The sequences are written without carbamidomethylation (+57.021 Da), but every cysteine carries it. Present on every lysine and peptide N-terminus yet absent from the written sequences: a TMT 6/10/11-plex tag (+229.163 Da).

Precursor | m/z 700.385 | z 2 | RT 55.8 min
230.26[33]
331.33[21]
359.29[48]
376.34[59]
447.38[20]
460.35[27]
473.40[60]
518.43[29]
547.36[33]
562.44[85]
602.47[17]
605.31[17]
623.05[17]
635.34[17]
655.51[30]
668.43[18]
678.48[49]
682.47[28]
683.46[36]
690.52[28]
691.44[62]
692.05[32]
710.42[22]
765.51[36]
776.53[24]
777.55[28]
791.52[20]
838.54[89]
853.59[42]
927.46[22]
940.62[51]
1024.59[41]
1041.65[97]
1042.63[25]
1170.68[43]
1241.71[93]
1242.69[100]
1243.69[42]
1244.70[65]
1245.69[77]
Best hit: ETSYQWK (prob. 99%)
Mods: only the fixed ones | Calculated monoisotopic mass: 1398.7549 Da | Explained intensity: 45% | Backbone bonds with an ion: 6 of 6 | Neutral mass: 1398.755 Da
Ions assigned: y1 376.34; y2 562.44; y3 690.52; y4 853.59; y5 940.62; y6 1041.65; b1 359.29; b2 460.35; b3 547.36; b4 710.42; b5 838.54; b6 1024.59; a1 331.33; a4 682.47; precursor-H2O++ 691.44; y6 M+1 1042.63

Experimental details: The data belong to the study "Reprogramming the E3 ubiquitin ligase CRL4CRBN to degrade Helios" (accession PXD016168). In terms of species, the sample is from Homo sapiens. Experimental condition: run type: fraction series; strain: Jurkat; material: cells; health: T-cell acute lymphoblastic leukemia cell line; time: 4 hours; tmt channels: vehicle (DMSO) x3, ALV1 1 µM, ALV2 1 µM; fraction: 22. The protease here was trypsin. Fragmentation: CID; instrument: Orbitrap Fusion Lumos. Fragments were measured at unit resolution, so match them within 0.5 m/z.